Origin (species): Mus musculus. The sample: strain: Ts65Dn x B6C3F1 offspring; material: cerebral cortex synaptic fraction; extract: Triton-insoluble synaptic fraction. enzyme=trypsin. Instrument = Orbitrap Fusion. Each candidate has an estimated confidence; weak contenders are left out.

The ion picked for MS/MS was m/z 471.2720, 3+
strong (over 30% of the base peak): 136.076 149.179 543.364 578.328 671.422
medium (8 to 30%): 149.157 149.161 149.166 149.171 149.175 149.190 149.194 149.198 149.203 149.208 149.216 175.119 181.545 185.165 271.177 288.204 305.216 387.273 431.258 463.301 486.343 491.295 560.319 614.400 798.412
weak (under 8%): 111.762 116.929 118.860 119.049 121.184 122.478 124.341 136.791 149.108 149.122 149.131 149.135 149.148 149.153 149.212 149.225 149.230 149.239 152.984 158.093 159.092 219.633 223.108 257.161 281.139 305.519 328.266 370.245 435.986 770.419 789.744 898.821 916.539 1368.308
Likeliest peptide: (tmtpro)-WSYGAGVVLR, 0.99
Chemical formula: C60[13C]7H103N15[15N]2O16; Theoretical neutral mass: 1410.7944 Da; Precursor error: -0.2 ppm; Explained intensity: 54%; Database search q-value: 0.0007; From protein: Sorting and assembly machinery component 50 homolog (Samm50, Q8BGH2)
What each peak is: {"175.119": "y1", "288.204": "y2", "387.273": "y3", "486.343": "y4", "543.364": "y5", "614.400": "y6", "671.422": "y7", "491.295": "b1", "578.328": "b2", "798.412": "b4", "158.093": "y1-NH3", "271.177": "y2-NH3", "370.245": "y3-NH3", "560.319": "b2-H2O", "463.301": "a1", "770.419": "a4", "136.076": "Y immonium", "159.092": "W immonium", "305.216": "tag ion"}